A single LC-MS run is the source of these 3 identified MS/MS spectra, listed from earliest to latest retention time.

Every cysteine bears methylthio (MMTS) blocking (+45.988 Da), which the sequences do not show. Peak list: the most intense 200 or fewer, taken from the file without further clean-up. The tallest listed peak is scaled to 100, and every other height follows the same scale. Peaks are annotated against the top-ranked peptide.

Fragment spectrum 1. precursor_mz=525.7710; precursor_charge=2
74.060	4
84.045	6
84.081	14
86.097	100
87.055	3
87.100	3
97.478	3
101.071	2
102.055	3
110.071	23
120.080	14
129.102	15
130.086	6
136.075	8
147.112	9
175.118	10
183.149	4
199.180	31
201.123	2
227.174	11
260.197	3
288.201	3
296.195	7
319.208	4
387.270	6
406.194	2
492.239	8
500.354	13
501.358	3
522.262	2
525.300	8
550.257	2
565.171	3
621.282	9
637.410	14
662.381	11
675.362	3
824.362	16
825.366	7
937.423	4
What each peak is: 147.112 -> y1 +K | 260.197 -> y2 +L | 675.362 -> y6 | 824.362 -> y7 +C | 227.174 -> b2 +LL | 129.102 -> y1-H2O | 130.086 -> y1-NH3 | 199.180 -> a2 | 74.060 -> T immonium | 84.045 -> Q-NH3 immonium | 84.081 -> K-NH3 immonium | 86.097 -> L/I immonium | 101.071 -> Q immonium | 87.100 -> L/I immonium isotope | 825.366 -> y7 isotope
Match: LLCTAQDLK
Conf.: 95%
Error: +2.4 ppm; Intensity explained: 58%; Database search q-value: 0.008

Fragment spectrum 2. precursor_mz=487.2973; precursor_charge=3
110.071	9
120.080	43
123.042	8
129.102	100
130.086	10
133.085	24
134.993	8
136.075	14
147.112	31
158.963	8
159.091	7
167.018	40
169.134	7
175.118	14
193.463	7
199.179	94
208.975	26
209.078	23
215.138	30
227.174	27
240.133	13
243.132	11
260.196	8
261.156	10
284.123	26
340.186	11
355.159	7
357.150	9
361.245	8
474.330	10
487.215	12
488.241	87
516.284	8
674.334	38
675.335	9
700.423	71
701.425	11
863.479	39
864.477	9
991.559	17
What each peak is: 147.112 -> y1 +K | 361.245 -> y3 +LT | 474.330 -> y4 +L | 700.423 -> y6 +PE | 863.479 -> y7 +Y | 227.174 -> b2 +II | 129.102 -> y1-H2O | 130.086 -> y1-NH3 | 199.179 -> a2 | 340.186 -> int(PEL) | 136.075 -> Y immonium | 701.425 -> y6 isotope | 864.477 -> y7 isotope
Match: IILEKYPELLTK
Conf.: 99%
Error: +0.2 ppm; Intensity explained: 46%; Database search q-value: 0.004

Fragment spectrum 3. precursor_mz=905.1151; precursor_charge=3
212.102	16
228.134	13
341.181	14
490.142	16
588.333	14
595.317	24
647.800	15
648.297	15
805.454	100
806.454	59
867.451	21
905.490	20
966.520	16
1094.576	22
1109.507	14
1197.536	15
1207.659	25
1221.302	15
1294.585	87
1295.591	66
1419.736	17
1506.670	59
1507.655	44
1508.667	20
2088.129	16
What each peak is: 595.317 -> y5 | 805.454 -> y7 +PI | 1197.536 -> y10 +NCE | 1294.585 -> y11 +P | 647.800 -> y11++ | 1506.670 -> y13 +PD | 867.451 -> b8 | 966.520 -> b9 +V | 1094.576 -> b10 +Q | 1207.659 -> b11 +L | 1419.736 -> b13 +PD | 212.102 -> int(PN) | 228.134 -> int(VQ) | 341.181 -> int(KPD) | 490.142 -> int(PNCE) | 648.297 -> y11++ isotope | 806.454 -> y7 isotope | 1295.591 -> y11 isotope
Match: GLKPDLENVQLPDPNCEPIATTFR
Conf.: 90%
Error: -0.6 ppm; Intensity explained: 81%; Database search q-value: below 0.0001

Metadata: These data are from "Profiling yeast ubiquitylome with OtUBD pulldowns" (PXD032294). Sampled organism(s): Saccharomyces cerevisiae. Sample details: material: whole cell lysate, affinity pulldown eluate; medium: YPD; time: mid-exponential phase. Proteolytic enzyme: trypsin. These spectra were measured on Q Exactive.